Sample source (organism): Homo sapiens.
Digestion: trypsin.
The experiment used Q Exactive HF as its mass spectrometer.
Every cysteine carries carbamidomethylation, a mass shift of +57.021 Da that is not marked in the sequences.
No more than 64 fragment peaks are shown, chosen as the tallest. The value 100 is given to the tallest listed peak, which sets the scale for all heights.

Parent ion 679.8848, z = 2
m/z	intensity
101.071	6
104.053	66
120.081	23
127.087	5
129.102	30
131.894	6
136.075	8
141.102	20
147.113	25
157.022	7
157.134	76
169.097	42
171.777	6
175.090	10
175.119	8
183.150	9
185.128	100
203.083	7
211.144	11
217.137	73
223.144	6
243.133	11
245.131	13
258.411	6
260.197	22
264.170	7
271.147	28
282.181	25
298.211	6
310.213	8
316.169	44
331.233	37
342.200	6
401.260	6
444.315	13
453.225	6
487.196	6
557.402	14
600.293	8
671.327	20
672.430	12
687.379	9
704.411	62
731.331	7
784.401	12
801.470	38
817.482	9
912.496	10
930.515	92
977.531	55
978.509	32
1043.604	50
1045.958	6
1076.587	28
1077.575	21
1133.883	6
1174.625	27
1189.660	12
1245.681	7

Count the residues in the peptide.
The peptide has 12 residues.

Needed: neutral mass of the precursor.
Subtract 1.00728 from the m/z and multiply the result by 2: 1357.755 Da.

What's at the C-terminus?
Lysine, K.

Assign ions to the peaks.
{"y1": 147.113, "y2": 260.197, "y3": 331.233, "y4": 444.315, "y5": 557.402, "y6": 672.430, "y7": 801.470, "y8": 930.515, "y9": 1043.604, "y11": 1245.681, "b2": 185.128, "b3": 316.169, "y1-18": 129.102, "y8-18": 912.496, "a2": 157.134, "internal AM-28": 175.090, "internal AM": 203.083, "internal ML-28": 217.137, "internal LE": 243.133, "internal ML": 245.131, "internal LLA": 298.211, "internal DLL": 342.200, "M immonium": 104.053}

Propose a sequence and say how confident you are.
LAMLEEDLLALK (prob. 0.99)

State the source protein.
3-hydroxyisobutyryl-CoA hydrolase, mitochondrial (HIBCH, Q6NVY1), residues 222 to 233.

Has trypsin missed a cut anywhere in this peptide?
No missed sites.

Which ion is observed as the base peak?
The peak at m/z 185.128 comes from b2, that is, the first 2 residues (LA), charge 1+.